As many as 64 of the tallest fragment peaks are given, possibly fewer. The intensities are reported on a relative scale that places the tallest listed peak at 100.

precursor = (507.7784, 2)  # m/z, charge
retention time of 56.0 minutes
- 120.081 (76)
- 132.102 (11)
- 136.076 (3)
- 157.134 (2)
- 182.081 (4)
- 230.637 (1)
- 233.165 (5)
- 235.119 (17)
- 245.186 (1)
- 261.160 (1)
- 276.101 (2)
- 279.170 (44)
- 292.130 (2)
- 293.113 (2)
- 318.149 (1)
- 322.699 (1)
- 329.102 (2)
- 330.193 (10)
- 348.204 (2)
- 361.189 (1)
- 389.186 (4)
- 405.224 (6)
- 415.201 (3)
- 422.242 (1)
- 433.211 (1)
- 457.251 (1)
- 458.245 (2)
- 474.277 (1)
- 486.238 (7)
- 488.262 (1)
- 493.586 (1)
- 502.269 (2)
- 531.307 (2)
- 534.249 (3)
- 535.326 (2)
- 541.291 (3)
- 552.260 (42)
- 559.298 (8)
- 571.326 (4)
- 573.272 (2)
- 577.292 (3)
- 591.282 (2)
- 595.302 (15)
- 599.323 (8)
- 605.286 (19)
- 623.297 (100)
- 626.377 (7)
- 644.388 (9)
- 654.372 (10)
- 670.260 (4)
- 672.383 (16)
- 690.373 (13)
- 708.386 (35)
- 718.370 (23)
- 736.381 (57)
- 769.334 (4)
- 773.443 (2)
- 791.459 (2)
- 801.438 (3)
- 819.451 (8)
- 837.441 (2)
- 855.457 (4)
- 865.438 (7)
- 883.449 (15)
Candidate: HPLGM[Oxidation]AIFL [99%]
Elemental formula: C48H75N11O11S
Monoisotopic mass: 1013.5368 Da
Precursor mass error: +5.3 ppm
Explained intensity: 84%
Cleavages seen: 7 of 8
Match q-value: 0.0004
Stretches of unproven order: H1-P2
Identified fragments: 623.297 = b6 | 120.081 = Imm-F | 736.381 = b7 | 279.170 = y2 | 552.260 = b5 | 708.386 = a7 | 718.370 = b7-H2O | 605.286 = b6-H2O | 235.119 = b2 | 672.383 = b7-CH4SO | 595.302 = a6 | 883.449 = b8 | 132.102 = y1 | 330.193 = b3-H2O | 599.323 = internal PLGM[Oxidation]AI | 559.298 = b6-CH4SO | 819.451 = b8-CH4SO | 486.238 = internal PLGM[Oxidation]A | 865.438 = b8-H2O | 405.224 = b4 | 389.186 = internal LGM[Oxidation]A | 855.457 = a8 | 534.249 = b5-H2O | 415.201 = internal PLGM[Oxidation] | 276.101 = internal GM[Oxidation]A | 348.204 = b3 | 318.149 = internal LGM[Oxidation] | 488.262 = b5-CH4SO | 261.160 = y2-H2O

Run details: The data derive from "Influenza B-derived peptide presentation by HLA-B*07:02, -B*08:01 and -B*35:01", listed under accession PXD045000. The biological source of the sample is Homo sapiens. Sample details: strain: C1R.B*35:01; material: B-lymphoblastoid cells; genotype: transfected with HLA-B*35:01; treatment: uninfected; extract: HLA class I peptides immunopurified with W6/32 antibody; fraction: pool 4. These peptides were analyzed without prior protease digestion. Instrument | Q Exactive.